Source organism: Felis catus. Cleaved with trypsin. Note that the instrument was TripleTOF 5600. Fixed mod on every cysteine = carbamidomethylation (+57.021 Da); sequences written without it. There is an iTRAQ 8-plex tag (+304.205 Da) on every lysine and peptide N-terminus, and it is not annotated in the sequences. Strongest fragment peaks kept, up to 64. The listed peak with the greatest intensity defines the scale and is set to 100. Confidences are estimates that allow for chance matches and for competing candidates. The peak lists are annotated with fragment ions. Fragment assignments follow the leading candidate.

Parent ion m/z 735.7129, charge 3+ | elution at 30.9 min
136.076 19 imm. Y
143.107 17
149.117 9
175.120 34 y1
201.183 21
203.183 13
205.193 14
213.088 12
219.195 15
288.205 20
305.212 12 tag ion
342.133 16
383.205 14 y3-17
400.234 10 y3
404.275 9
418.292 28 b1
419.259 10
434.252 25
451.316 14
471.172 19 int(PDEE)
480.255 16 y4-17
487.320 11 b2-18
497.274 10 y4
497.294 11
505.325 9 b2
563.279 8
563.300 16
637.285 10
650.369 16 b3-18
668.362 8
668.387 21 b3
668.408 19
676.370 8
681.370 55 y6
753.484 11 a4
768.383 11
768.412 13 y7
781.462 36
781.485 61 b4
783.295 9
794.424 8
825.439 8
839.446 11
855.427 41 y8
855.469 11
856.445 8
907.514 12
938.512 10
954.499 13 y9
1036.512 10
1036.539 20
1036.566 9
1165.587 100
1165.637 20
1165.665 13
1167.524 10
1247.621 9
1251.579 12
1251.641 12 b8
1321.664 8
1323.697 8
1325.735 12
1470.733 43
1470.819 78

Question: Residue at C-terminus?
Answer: R = arginine.

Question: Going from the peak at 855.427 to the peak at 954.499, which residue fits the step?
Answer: The residue mass of valine (V) is 99.068, which matches the gap of 99.072.

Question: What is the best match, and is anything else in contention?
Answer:
- ISYIPDEEVSSPSPPQR (0.99)

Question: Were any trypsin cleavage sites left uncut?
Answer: No.

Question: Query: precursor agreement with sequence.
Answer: The theoretical value, m/z 735.7162, yields a relative error of -4.5 ppm.

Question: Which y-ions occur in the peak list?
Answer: y1, y3, y4, y6, y7, y8 and y9.

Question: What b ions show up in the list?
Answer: b1, b2, b3, b4 and b8.